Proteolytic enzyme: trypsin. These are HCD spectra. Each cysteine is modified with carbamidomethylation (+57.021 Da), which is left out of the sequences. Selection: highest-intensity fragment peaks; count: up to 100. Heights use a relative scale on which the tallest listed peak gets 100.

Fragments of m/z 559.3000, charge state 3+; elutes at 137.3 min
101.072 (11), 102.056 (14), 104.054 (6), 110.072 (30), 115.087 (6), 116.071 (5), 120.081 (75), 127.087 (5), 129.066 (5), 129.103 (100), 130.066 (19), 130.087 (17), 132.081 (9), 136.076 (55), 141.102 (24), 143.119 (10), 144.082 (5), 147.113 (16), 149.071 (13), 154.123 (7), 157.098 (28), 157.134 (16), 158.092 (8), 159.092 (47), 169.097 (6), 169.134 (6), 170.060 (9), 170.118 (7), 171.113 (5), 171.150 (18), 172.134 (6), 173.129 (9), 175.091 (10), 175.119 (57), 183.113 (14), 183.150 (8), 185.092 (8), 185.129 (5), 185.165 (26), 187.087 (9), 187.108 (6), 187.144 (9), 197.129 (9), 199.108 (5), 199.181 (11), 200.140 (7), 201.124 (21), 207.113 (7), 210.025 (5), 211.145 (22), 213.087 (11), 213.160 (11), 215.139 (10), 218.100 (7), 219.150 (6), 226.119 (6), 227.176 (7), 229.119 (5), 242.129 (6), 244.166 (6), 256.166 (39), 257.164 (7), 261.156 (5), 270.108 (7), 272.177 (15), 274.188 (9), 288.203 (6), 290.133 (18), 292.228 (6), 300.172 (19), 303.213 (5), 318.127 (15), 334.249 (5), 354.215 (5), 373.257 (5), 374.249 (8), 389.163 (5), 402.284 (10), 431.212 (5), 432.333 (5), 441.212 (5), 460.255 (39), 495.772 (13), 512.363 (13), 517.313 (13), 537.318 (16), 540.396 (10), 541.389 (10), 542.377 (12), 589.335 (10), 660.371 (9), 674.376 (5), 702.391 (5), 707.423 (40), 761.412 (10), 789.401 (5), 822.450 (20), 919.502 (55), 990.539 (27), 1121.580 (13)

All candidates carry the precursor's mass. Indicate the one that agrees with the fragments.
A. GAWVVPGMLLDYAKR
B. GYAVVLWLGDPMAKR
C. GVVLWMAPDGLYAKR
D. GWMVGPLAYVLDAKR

Option C. Matched fragment ions of the b and y series: 5 for A, 3 for B, 14 for C and 3 for D.

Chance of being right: 0.90
Peak assignments:
104.054,Imm-M
129.103,a2
136.076,Imm-Y
141.102,internal AP-CO
143.119,internal GL-CO
157.098,b2
158.092,y1-NH3
159.092,Imm-W
169.097,internal AP
171.113,internal GL
175.119,y1
185.092,internal PD-CO
185.165,internal VL-CO
200.140,internal AK
213.087,internal PD
213.160,internal VL
256.166,b3
270.108,internal PDG
272.177,internal LW-CO
290.133,internal WM-CO
300.172,internal LW
303.213,y2
318.127,internal WM
354.215,y6^2
374.249,y3
389.163,internal WMA
431.212,internal LWM
460.255,y8^2
495.772,y9^2
537.318,y4
707.423,y6
822.450,y7
919.502,y8
990.539,y9
1121.580,y10